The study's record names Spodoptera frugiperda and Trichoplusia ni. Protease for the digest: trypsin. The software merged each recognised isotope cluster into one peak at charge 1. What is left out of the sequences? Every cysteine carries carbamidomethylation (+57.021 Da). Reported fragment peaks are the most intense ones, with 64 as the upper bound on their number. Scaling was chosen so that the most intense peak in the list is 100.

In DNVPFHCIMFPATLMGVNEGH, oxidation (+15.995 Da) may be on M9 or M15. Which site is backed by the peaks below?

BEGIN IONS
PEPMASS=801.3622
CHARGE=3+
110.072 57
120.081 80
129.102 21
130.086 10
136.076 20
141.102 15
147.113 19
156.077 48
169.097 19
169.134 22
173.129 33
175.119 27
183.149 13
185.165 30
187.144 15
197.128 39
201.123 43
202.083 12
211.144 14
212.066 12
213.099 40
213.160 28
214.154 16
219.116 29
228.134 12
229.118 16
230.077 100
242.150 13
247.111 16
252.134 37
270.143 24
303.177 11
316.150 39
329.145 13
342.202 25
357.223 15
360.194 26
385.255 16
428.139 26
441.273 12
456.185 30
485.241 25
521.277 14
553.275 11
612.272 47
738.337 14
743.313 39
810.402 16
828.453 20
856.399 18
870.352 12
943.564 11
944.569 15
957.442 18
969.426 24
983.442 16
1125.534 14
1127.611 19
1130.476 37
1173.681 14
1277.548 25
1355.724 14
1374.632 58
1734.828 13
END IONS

The modified residue is M9: DNVPFHCIM[Oxidation]FPATLMGVNEGH. For y7 at 743.313, b9 at 1130.476 and b10 at 1277.548, M9 gives a match and placement on M15 gives none.

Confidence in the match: confident
Peak labels: 230.08 = b2; 120.08 = imm F; 110.07 = imm H; 156.08 = y1; 612.27 = y6; 213.10 = y2; 743.31 = y7; 1130.48 = b9; 252.13 = int PAT-H2O; 456.19 = y4; 1277.55 = b10; 270.14 = int PAT; 856.40 = y8; 957.44 = y9; 983.44 = b8; 1125.53 = y11; 329.15 = b3; 870.35 = b7; 202.08 = a2; 212.07 = b2-H2O